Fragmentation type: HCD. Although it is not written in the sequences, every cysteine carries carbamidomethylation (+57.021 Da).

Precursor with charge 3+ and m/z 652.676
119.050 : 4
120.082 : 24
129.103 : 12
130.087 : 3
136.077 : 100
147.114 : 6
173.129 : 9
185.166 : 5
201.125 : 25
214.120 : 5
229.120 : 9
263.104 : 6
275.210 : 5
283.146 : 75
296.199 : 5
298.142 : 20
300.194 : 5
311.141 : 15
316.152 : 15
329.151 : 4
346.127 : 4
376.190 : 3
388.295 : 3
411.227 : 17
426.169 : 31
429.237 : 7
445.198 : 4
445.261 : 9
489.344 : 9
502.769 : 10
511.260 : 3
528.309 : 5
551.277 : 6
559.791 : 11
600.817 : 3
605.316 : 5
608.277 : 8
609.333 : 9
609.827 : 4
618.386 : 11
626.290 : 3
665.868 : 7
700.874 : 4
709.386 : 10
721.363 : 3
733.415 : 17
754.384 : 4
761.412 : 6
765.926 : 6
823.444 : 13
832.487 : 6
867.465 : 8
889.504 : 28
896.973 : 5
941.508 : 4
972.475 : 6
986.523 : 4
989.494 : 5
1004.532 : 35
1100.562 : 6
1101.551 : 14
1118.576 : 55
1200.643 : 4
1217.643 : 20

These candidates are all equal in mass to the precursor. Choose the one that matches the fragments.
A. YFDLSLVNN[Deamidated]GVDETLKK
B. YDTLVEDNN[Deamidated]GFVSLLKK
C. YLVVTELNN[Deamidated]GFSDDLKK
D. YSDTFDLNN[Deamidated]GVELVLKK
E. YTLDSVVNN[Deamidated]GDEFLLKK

YFDLSLVNN[Deamidated]GVDETLKK, choice A.

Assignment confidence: near certain, 99%
Explained peaks:
y1 +K: 147.114
y2 +K: 275.210
y3 +L: 388.295
y4 +T: 489.344
y5 +E: 618.386
y6 +D: 733.415
y7 +V: 832.487
y8 +G: 889.504
y8++: 445.261
y9 +N[Deamidated]: 1004.532
y9++: 502.769
y10 +N: 1118.576
y10++: 559.791
y11 +V: 1217.643
y11++: 609.333
y12++ +L: 665.868
y13++ +S: 709.386
y14++ +L: 765.926
y15++ +D: 823.444
y16++ +F: 896.973
b2 +YF: 311.141
b3 +D: 426.169
b5 +LS: 626.290
y1-H2O: 129.103
y1-NH3: 130.087
y9-H2O: 986.523
y10-H2O: 1100.562
y10-NH3: 1101.551
y10-NH3++: 551.277
y11-NH3++: 600.817
y13-NH3++: 700.874
b5-H2O: 608.277
b6-H2O: 721.363
a2: 283.146
int LS-CO: 173.129
int LS: 201.125
int VN: 214.120
int DL: 229.120
int FD: 263.104
int DLS-H2O: 298.142
int SLV: 300.194
int DLS: 316.152
int DET: 346.127
int FDL: 376.190
int DLSL: 429.237
int VDET: 445.198
F immonium: 120.082
Y immonium: 136.077